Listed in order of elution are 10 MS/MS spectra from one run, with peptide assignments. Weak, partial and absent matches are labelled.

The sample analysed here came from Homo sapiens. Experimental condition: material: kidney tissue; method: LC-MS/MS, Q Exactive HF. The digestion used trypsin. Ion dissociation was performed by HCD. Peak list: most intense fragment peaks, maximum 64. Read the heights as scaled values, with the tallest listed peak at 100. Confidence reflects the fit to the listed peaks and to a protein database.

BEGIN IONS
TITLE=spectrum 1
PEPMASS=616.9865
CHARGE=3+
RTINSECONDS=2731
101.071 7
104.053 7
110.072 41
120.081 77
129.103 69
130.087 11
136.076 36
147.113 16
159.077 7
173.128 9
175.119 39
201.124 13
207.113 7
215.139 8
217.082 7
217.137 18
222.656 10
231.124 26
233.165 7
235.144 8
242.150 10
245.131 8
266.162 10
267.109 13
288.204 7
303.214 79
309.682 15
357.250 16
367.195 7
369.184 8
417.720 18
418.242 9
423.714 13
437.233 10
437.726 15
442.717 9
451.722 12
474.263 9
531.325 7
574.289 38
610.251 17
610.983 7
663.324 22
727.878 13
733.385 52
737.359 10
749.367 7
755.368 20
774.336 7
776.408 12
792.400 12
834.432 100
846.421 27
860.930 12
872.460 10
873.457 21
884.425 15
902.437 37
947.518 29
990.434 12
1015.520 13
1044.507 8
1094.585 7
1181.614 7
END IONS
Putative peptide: KHETTASFLTDSLDKR
Match probability: 99%
Alternative assignments: none
Precursor mass error: -0.0 ppm; Source protein: A-kinase anchor protein 10, mitochondrial (AKAP10, O43572); Residues: 191-206
Matched peaks: 110.072 = immonium H | 120.081 = immonium F | 159.077 = AS internal | 173.128 = SL-CO internal | 175.119 = y1 | 201.124 = SL internal | 215.139 = LT internal | 217.082 = TD internal | 266.162 = b2 | 267.109 = HE internal | 303.214 = y2 | 309.682 = y5++ | 367.195 = y6++ | 369.184 = b7-H2O++ | 417.720 = y7++ | 418.242 = y3 | 442.717 = b8-H2O++ | 451.722 = b8++ | 474.263 = y8++ | 531.325 = y4 | 574.289 = y15+++ | 610.983 = p-H2O+++ | 727.878 = y13++ | 733.385 = y6 | 737.359 = b7-H2O | 755.368 = b7 | 792.400 = y14++ | 834.432 = y7 | 860.930 = y15++ | 884.425 = b8-H2O | 902.437 = b8 | 947.518 = y8 | 1015.520 = b9 | 1094.585 = y9 | 1181.614 = y10

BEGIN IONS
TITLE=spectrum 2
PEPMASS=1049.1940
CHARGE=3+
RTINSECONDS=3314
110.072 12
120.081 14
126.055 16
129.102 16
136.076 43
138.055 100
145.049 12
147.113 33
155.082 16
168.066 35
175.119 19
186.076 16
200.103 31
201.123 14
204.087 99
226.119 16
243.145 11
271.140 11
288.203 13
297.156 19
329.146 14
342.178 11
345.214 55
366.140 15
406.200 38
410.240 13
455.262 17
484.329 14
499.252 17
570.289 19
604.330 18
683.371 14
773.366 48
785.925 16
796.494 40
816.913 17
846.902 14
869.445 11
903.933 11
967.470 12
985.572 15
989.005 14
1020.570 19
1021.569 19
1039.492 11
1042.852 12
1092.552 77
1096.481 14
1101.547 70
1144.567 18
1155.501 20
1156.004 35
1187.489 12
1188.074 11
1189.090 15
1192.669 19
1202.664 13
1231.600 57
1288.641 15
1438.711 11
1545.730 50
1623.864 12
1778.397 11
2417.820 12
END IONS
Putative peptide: GAAAADLLSSSPESQHGGTQSPGGGQPLLQPTK at M+1
Match probability: 90%
Alternative assignments: none
Source protein: Tyrosine-protein phosphatase non-receptor type 23 (PTPN23, Q9H3S7); Residues: 1113-1145
Matched peaks: 110.072 = immonium H | 129.102 = y1-H2O | 147.113 = y1 | 200.103 = b3 | 243.145 = a4 | 271.140 = b4 | 329.146 = AAAD internal | 342.178 = b5 | 345.214 = y3 | 455.262 = y4-H2O | 570.289 = b7 | 683.371 = b8 | 796.494 = y7 | 1021.569 = y10-NH3 | 1042.852 = p-H2O+++ | 1144.567 = y23++ | 1188.074 = y24++ | 1192.669 = y12 | 1231.600 = y25++

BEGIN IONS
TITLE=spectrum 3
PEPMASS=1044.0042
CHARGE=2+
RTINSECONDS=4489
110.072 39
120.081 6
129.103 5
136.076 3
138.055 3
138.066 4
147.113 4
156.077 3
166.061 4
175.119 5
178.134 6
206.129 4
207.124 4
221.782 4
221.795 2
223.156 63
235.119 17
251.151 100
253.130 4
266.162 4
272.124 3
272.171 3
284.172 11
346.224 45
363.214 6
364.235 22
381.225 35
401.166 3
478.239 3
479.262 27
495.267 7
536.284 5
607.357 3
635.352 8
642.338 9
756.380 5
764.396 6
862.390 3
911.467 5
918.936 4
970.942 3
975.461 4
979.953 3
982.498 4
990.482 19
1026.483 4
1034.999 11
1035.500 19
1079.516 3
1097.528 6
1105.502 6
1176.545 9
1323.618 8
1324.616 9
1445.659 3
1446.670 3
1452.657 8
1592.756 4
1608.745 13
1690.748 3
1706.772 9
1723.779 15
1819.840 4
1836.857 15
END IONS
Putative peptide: HLLN(deam)GVEFADSFNFNPHK
Match probability: 99%
Alternative assignments: none
Precursor mass error: +1.4 ppm; Source protein: Aromatic-L-amino-acid decarboxylase (DDC, P20711); Residues: 286-303
Matched peaks: 110.072 = immonium H | 120.081 = immonium F | 129.103 = y1-H2O | 147.113 = y1 | 207.124 = PH-CO internal | 223.156 = a2 | 235.119 = PH internal | 251.151 = b2 | 266.162 = y2-H2O | 272.124 = N(deam)GV internal | 284.172 = y2 | 346.224 = b3-H2O | 363.214 = y3-H2O | 364.235 = b3 | 381.225 = y3 | 401.166 = N(deam)GVE internal | 478.239 = y4-NH3 | 479.262 = b4 | 495.267 = y4 | 536.284 = b5 | 607.357 = a6 | 635.352 = b6 | 642.338 = y5 | 756.380 = y6 | 764.396 = b7 | 862.390 = y15++ | 911.467 = b8 | 918.936 = y16++ | 982.498 = b9 | 990.482 = y8 | 1034.999 = p-H2O++ | 1035.500 = p-NH3++ | 1079.516 = b10-H2O | 1097.528 = b10 | 1105.502 = y9 | 1176.545 = y10 | 1323.618 = y11 | 1324.616 = y11 isotope | 1445.659 = b13 | 1446.670 = b13 isotope | 1452.657 = y12 | 1608.745 = y14 | 1706.772 = b15 | 1723.779 = y15 | 1819.840 = y16-NH3 | 1836.857 = y16

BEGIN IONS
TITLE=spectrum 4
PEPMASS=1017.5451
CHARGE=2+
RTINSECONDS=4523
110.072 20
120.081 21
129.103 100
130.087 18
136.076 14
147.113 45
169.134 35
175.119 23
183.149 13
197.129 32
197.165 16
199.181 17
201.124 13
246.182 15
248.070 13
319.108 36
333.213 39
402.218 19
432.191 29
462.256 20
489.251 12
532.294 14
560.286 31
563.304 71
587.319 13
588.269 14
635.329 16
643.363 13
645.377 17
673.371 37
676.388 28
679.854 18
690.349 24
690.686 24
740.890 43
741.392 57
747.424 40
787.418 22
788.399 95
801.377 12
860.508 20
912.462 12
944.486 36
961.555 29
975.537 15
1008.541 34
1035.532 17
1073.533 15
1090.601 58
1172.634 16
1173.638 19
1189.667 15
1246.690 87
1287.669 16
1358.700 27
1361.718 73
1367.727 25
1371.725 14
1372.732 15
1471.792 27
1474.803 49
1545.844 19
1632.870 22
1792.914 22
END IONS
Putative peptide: KIC(cam)SALDGVETLAITESVK
Match probability: 99%
Alternative assignments: none
Precursor mass error: +2.1 ppm; Source protein: Phosphatidylinositol 4-phosphate 3-kinase C2 domain-containing subunit alpha (PIK3C2A, O00443); Residues: 583-601
Matched peaks: 129.103 = y1-H2O | 130.087 = y1-NH3 | 147.113 = y1 | 246.182 = y2 | 248.070 = C(cam)S internal | 319.108 = C(cam)SA internal | 333.213 = y3 | 402.218 = b3 | 432.191 = IC(cam)SA internal | 462.256 = y4 | 489.251 = b4 | 532.294 = a5 | 560.286 = b5 | 563.304 = y5 | 635.329 = b12-H2O++ | 645.377 = a6 | 673.371 = b6 | 676.388 = y6 | 679.854 = b13++ | 747.424 = y7 | 788.399 = b7 | 860.508 = y8 | 944.486 = b9 | 961.555 = y9 | 1008.541 = p-H2O++ | 1073.533 = b10 | 1090.601 = y10 | 1172.634 = y11-NH3 | 1173.638 = y11-NH3 isotope | 1189.667 = y11 | 1246.690 = y12 | 1287.669 = b12 | 1358.700 = b13 | 1361.718 = y13 | 1471.792 = b14 | 1474.803 = y14 | 1545.844 = y15 | 1632.870 = y16 | 1792.914 = y17

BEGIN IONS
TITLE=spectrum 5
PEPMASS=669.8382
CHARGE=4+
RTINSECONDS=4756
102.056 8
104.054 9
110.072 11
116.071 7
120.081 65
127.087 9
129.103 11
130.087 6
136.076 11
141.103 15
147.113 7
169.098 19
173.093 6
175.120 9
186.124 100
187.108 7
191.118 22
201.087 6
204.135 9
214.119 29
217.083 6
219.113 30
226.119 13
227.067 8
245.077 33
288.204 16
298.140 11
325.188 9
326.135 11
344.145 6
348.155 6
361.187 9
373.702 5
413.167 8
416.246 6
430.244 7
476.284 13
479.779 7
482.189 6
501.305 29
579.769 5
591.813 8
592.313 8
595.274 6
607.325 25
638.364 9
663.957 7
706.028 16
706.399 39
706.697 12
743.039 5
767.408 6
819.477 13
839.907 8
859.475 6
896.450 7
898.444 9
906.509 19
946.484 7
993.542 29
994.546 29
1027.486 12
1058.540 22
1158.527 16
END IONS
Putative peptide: NVFAEPQVLHNGLVMEMEHPTVGK
Match probability: 99%
Alternative assignments: none
Precursor mass error: +1.4 ppm; Source protein: Succinyl-CoA:glutarate CoA-transferase (SUGCT, Q9HAC7); Residues: 357-380
Matched peaks: 102.056 = immonium E | 104.054 = immonium M | 110.072 = immonium H | 120.081 = immonium F | 129.103 = y1-H2O | 130.087 = y1-NH3 | 147.113 = y1 | 173.093 = AE-CO internal | 186.124 = a2 | 187.108 = y2-NH3 | 191.118 = FA-CO internal | 201.087 = AE internal | 204.135 = y2 | 214.119 = b2 | 219.113 = FA internal | 226.119 = PQ internal | 298.140 = AEP internal | 325.188 = PQV internal | 348.155 = FAE internal | 361.187 = b3 | 501.305 = y5 | 579.769 = y10++ | 638.364 = y6 | 706.028 = y19+++ | 767.408 = y7 | 839.907 = y15++ | 896.450 = y16++ | 898.444 = y8 | 1027.486 = y9 | 1058.540 = y19++ | 1158.527 = y10

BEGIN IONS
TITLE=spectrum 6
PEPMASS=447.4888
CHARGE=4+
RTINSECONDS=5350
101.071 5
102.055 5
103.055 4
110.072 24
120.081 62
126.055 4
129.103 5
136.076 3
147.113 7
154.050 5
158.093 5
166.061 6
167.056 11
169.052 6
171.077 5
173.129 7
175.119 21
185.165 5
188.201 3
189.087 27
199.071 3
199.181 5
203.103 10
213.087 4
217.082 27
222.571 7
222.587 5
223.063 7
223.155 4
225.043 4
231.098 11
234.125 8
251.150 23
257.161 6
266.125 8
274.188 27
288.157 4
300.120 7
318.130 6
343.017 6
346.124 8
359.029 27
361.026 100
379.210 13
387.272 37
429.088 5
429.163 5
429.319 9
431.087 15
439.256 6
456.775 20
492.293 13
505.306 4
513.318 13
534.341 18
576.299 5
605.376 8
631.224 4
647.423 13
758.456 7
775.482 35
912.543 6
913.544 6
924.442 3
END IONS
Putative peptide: SETEDSILHQLFIVR
Match probability: 99%
Alternative assignments: none
Precursor mass error: -0.0 ppm; Source protein: DCC-interacting protein 13-alpha (APPL1, Q9UKG1); Residues: 491-505
Matched peaks: 101.071 = immonium Q | 102.055 = immonium E | 110.072 = immonium H | 120.081 = immonium F | 158.093 = y1-NH3 | 175.119 = y1 | 189.087 = a2 | 199.071 = b2-H2O | 203.103 = ET-CO internal | 213.087 = ET-H2O internal | 217.082 = b2 | 223.155 = LH-CO internal | 231.098 = ET internal | 251.150 = LH internal | 257.161 = y2-NH3 | 266.125 = HQ internal | 274.188 = y2 | 300.120 = b3-H2O | 318.130 = b3 | 346.124 = TED internal | 379.210 = LHQ internal | 387.272 = y3 | 429.163 = b4-H2O | 456.775 = y7++ | 492.293 = ILHQ internal | 513.318 = y8++ | 534.341 = y4 | 631.224 = b6-H2O | 647.423 = y5 | 758.456 = y6-NH3 | 775.482 = y6 | 912.543 = y7 | 913.544 = y7 isotope

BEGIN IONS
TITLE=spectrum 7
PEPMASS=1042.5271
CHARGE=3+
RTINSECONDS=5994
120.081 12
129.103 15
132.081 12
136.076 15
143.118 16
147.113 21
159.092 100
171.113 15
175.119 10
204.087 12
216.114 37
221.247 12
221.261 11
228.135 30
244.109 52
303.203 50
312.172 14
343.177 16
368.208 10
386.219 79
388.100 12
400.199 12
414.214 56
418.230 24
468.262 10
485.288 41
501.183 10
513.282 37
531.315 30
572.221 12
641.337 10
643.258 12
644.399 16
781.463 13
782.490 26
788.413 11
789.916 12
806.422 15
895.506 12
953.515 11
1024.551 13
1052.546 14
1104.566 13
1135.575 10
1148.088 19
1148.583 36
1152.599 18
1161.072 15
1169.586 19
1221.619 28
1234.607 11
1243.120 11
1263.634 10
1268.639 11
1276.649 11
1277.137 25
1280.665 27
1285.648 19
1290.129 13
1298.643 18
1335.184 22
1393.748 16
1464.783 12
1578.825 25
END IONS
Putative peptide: GLGWVQFSSEEGLR(cit)NALQQENHIIDGVK
Match probability: 60%
Alternative assignments: GLGWVQFSSEEGLRN(deam)ALQQENHIIDGVK (40%)
The doubt is over which residue is modified.
Source protein: SRA stem-loop-interacting RNA-binding protein, mitochondrial (SLIRP, Q9GZT3); Residues: 61-88
Matched peaks, taking the likeliest candidate: 120.081 = immonium F | 129.103 = y1-H2O | 143.118 = a2 | 147.113 = y1 | 159.092 = immonium W | 171.113 = b2 | 216.114 = GW-CO internal | 228.135 = b3 | 244.109 = GW internal | 303.203 = y3 | 343.177 = GWV internal | 386.219 = a4 | 414.214 = b4 | 418.230 = y4 | 485.288 = a5 | 513.282 = b5 | 531.315 = y5 | 641.337 = b6 | 644.399 = y6 | 781.463 = y7 | 788.413 = b7 | 789.916 = y14++ | 895.506 = y8 | 953.515 = y17++ | 1024.551 = y9 | 1135.575 = y10-NH3 | 1152.599 = y10 | 1161.072 = y21-NH3++ | 1169.586 = y21++ | 1234.607 = y22-NH3++ | 1243.120 = y22++ | 1263.634 = y11-NH3 | 1280.665 = y11 | 1298.643 = y23-NH3++ | 1393.748 = y12 | 1464.783 = y13 | 1578.825 = y14

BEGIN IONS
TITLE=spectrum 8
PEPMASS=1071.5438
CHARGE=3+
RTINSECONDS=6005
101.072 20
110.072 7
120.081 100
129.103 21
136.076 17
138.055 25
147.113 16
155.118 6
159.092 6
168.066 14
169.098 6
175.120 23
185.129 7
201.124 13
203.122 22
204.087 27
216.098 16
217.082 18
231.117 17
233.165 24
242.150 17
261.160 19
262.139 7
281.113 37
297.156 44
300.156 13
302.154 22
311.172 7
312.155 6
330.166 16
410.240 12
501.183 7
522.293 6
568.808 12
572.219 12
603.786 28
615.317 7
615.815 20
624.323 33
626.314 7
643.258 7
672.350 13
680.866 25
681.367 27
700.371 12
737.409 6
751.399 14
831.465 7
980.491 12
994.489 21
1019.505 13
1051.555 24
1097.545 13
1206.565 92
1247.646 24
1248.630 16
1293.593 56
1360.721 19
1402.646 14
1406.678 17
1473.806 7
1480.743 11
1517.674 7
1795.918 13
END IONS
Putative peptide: LLQHPELSNSQLLADFLSPN(deam)GGETQFLDK
Match probability: 90%
Alternative assignments: none
Precursor mass error: +1.8 ppm; Source protein: Sorting nexin-14 (SNX14, Q9Y5W7); Residues: 667-695
Matched peaks: 101.072 = immonium Q | 110.072 = immonium H | 120.081 = immonium F | 129.103 = y1-H2O | 147.113 = y1 | 185.129 = LA internal | 201.124 = LS internal | 216.098 = SQ internal | 233.165 = FL-CO internal | 242.150 = LQ internal | 261.160 = FL internal | 262.139 = y2 | 300.156 = LAD internal | 312.155 = ELS-H2O internal | 330.166 = ELS internal | 522.293 = y4 | 603.786 = y11++ | 615.317 = b11-H2O++ | 615.815 = b11-NH3++ | 624.323 = b11++ | 672.350 = b12-NH3++ | 680.866 = b12++ | 681.367 = b12++ isotope | 700.371 = b6-H2O | 737.409 = b13++ | 751.399 = y6 | 831.465 = b7 | 994.489 = y9 | 1206.565 = y11 | 1247.646 = b11 | 1293.593 = y12 | 1360.721 = b12 | 1406.678 = y13 | 1473.806 = b13

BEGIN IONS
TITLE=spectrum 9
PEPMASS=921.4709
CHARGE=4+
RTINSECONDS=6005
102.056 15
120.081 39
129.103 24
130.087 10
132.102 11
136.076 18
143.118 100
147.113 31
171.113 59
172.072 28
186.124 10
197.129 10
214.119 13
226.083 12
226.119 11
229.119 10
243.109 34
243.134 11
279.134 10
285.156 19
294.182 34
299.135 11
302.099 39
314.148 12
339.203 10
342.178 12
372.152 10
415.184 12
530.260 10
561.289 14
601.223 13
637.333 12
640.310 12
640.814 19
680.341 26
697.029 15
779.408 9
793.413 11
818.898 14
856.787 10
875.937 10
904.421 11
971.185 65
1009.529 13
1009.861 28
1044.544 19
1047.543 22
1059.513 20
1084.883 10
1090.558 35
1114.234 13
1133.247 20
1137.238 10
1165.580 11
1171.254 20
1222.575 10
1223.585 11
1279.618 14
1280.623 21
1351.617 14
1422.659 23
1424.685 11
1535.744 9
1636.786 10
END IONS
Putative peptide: AVNGAENDPFVRPNLPQLLTLAEYHEQEEIFK at M+1
Match probability: 90%
Alternative assignments: none
Source protein: Serine/threonine-protein kinase tousled-like 1 (TLK1, Q9UKI8); Residues: 373-404
Matched peaks: 102.056 = immonium E | 120.081 = immonium F | 129.103 = y1-H2O | 130.087 = y1-NH3 | 136.076 = immonium Y | 143.118 = a2 | 147.113 = y1 | 171.113 = b2 | 172.072 = NG internal | 186.124 = VN-CO internal | 214.119 = VN internal | 226.119 = PQ internal | 243.109 = NGA internal | 243.134 = EI internal | 285.156 = b3 | 294.182 = y2 | 339.203 = LPQ internal | 342.178 = b4 | 372.152 = NGAE internal | 530.260 = y8++ | 793.413 = y6 | 818.898 = y13++ | 856.787 = y21+++ | 971.185 = y24+++ | 1009.529 = y25+++ | 1009.861 = y25+++ isotope | 1044.544 = y17++ | 1047.543 = y26+++ | 1059.513 = y8 | 1090.558 = y27+++ | 1114.234 = y28+++ | 1133.247 = y29+++ | 1171.254 = y30+++ | 1222.575 = y9 | 1223.585 = y9 isotope | 1351.617 = y10 | 1422.659 = y11 | 1535.744 = y12 | 1636.786 = y13

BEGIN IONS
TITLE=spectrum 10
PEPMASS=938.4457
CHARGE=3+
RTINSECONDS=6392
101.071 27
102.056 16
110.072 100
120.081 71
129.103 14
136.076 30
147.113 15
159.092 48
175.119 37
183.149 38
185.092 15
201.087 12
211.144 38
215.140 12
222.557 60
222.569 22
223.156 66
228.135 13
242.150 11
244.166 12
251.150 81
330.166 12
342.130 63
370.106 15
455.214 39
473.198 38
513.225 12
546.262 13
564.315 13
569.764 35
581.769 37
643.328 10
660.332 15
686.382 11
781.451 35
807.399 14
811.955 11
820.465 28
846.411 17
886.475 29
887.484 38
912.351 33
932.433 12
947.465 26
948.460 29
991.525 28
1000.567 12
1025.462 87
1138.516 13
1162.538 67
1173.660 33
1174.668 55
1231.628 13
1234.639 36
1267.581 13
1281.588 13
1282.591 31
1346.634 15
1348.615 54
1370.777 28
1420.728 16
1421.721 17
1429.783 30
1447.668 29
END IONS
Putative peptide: HLC(cam)EEENLLQVVWHSMQDEFIR at M+1
Match probability: 90%
Alternative assignments: none
Source protein: Exocyst complex component 1 (EXOC1, Q9NV70); Residues: 835-856
Matched peaks: 101.071 = immonium Q | 102.056 = immonium E | 110.072 = immonium H | 120.081 = immonium F | 159.092 = immonium W | 175.119 = y1 | 223.156 = a2 | 228.135 = NL internal | 242.150 = LQ internal | 251.150 = b2 | 513.225 = b8++ | 564.315 = y4 | 569.764 = b9++ | 581.769 = y9++ | 807.399 = y6 | 912.351 = b7 | 932.433 = p-NH3+++ | 1025.462 = y8 | 1138.516 = b9 | 1162.538 = y9 | 1281.588 = y20++ | 1348.615 = y10 | 1447.668 = y11